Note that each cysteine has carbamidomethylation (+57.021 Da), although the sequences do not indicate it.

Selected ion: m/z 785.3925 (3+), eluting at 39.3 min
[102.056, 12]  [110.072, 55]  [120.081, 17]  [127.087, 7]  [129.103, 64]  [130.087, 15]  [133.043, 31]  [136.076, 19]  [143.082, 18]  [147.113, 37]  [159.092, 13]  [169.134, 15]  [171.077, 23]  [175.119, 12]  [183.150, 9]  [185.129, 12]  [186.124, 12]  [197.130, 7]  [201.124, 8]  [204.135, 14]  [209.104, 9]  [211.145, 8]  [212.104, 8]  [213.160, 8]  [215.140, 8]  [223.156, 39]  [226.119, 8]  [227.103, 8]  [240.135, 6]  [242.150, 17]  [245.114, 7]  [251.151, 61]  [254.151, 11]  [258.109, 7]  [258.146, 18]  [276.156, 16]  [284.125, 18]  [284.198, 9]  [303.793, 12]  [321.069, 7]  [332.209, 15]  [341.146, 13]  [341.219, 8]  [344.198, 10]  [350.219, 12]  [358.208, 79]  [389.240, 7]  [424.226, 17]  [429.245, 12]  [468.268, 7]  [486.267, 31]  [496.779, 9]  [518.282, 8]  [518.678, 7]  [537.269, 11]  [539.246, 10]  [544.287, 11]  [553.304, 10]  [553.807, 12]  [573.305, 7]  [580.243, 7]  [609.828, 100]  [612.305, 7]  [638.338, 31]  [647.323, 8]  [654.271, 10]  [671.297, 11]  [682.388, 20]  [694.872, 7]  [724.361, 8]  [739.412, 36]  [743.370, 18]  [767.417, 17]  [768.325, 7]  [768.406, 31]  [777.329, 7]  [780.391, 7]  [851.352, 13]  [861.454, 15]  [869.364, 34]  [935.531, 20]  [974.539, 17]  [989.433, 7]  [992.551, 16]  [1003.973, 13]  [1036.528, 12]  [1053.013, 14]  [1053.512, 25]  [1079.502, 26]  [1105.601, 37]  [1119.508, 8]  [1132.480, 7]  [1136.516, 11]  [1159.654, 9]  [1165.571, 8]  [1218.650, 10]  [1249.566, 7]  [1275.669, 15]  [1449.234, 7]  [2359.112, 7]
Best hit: GP(ox)P(ox)GPTGDTGPIGP(ox)P(ox)GPVGPVGPQGK 75%
Explained peaks: {"y1": 147.113, "y2": 204.135, "y4": 429.245, "y5": 486.267, "y7": 682.388, "y8": 739.412, "y10": 935.531, "y10++": 468.268, "y11": 992.551, "y11++": 496.779, "y12": 1105.601, "y12++": 553.304, "y13": 1218.650, "y13++": 609.828, "y14": 1275.669, "y14++": 638.338, "b2": 171.077, "b3": 284.125, "b4": 341.146, "b6": 539.246, "b10": 869.364, "b12": 1079.502, "b13": 1136.516, "b14": 1249.566, "y1-H2O": 129.103, "y1-NH3": 130.087, "y2-H2O": 186.124, "b10-H2O": 851.352, "a2": 143.082, "int. GPV": 254.151, "int. P(ox)P(ox)GPVG": 537.269, "y12++ M+1": 553.807}

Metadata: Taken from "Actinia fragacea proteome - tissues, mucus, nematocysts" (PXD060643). Sample species: Actinia fragacea. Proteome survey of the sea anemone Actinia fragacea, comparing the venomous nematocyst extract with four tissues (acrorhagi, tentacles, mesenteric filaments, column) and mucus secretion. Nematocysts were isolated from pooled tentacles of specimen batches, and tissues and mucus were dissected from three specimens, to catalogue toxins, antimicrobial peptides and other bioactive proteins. Sample details: extract: SDT buffer protein extract, trypsin digest. Proteolytic enzyme: trypsin. Instrument and fragmentation method: Q Exactive HF, HCD.